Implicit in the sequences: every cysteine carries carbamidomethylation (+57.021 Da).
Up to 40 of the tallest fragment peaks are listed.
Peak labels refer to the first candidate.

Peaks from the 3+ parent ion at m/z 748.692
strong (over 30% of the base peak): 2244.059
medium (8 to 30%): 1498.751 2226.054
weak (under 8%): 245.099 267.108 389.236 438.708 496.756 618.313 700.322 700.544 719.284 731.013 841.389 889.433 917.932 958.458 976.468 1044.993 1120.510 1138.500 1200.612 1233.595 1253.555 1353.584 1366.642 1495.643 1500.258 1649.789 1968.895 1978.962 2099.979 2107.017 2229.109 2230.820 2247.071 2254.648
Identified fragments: 389.236 = y3, 618.313 = y11^2, 1649.789 = y15, 889.433 = y16^2, 2107.017 = y19, 267.108 = b2, 1138.500 = b10, 1353.584 = b12, 1968.895 = b18, 1044.993 = y19-H2O^2, 1120.510 = b10-H2O, 2244.059 = precursor
Leading candidate: HEAEKPETSENTETSGKIEK
ID confidence: 0.90
Chemical formula: C92H150N26O39
Explained intensity: 59%
Bond coverage: 9 of 19
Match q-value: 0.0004
Organism: Mus musculus
Precursor neutral mass: 2243.054 Da
Stretches of unproven order: A3-E4, P6-S9, N11-T12, E13-K17, E19-K20

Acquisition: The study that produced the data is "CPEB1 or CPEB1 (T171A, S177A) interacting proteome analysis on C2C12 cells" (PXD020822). Taxon: Mus musculus. Enzyme used for proteolysis: trypsin. Spectrometer: timsTOF Pro.